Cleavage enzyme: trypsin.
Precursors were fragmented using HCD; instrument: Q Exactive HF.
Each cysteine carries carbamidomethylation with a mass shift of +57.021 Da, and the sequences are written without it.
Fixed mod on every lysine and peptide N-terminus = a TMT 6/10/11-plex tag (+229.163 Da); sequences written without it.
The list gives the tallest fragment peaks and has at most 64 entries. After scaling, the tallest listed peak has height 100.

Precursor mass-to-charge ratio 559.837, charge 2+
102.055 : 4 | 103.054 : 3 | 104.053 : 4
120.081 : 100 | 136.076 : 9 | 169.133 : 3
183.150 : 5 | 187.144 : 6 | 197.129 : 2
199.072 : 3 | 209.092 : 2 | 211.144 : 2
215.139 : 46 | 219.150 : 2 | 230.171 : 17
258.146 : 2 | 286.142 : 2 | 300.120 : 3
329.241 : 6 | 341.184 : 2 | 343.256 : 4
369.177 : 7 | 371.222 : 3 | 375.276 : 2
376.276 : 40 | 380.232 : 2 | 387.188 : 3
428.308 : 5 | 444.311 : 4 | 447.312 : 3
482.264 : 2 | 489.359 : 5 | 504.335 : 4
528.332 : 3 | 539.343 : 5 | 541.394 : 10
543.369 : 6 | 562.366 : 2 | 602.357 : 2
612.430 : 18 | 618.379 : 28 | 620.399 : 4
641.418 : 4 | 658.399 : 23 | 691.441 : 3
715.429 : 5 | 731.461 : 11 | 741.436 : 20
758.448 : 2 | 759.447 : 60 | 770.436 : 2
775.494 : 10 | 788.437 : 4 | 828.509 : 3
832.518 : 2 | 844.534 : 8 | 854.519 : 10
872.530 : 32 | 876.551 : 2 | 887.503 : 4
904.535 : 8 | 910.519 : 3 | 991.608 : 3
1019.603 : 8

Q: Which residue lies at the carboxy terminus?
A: V = valine.

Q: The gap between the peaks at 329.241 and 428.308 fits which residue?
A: Subtraction gives 99.067, which matches the residue mass of valine (V) (99.068).

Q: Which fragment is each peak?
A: 102.06 is immonium E, 136.08 is immonium Y, 197.13 is y2-H2O, 215.14 is y2, 230.17 is whole tag, 329.24 is b1, 428.31 is b2, 541.39 is b3, 612.43 is b4, 775.49 is b5, 904.54 is b6

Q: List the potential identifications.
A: VVLAYEPV
Assignment confidence: secure

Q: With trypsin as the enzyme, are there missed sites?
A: No missed sites.

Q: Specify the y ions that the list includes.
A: y2.

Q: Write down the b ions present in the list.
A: b1, b2, b3, b4, b5 and b6.

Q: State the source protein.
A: Triosephosphate isomerase (Tpi1, P48500), residues 161 to 168 (other genes whose proteins hold it: 3).